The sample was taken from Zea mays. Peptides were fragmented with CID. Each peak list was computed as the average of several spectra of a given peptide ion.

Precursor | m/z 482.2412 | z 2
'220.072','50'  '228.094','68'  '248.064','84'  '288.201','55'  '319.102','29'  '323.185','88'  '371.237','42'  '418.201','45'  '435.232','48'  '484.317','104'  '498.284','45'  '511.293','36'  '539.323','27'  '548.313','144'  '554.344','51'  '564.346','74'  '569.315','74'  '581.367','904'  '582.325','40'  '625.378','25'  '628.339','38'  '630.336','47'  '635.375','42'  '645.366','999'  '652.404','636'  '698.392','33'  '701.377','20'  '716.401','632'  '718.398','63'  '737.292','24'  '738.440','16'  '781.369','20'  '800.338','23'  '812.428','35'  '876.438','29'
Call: SC[Carbamidomethyl]APLM[Oxidation]LR
Confidence: very high
Modified residues: carbamidomethylation on C2 and oxidation on M6; Calculated monoisotopic mass: 962.4678 Da
Peaks accounted for:
'220.072','50' [a2]  '228.094','68' [unknown]  '248.064','84' [b2]  '288.201','55' [y2]  '319.102','29' [b3]  '323.185','88' [y5^2+]  '371.237','42' [y3-CH4SO]  '418.201','45' [y3-NH3]  '435.232','48' [y3]  '484.317','104' [y4-CH4SO]  '498.284','45' [unknown]  '511.293','36' [unknown]  '539.323','27' [unknown]  '548.313','144' [y4]  '554.344','51' [unknown]  '564.346','74' [unknown]  '569.315','74' [unknown]  '581.367','904' [y5-CH4SO]  '582.325','40' [unknown]  '625.378','25' [unknown]  '628.339','38' [y5-NH3]  '630.336','47' [unknown]  '635.375','42' [unknown]  '645.366','999' [y5]  '652.404','636' [y6-CH4SO]  '698.392','33' [unknown]  '701.377','20' [unknown]  '716.401','632' [y6]  '718.398','63' [unknown]  '737.292','24' [unknown]  '738.440','16' [unknown]  '781.369','20' [unknown]  '800.338','23' [unknown]  '812.428','35' [y7-CH4SO]  '876.438','29' [y7]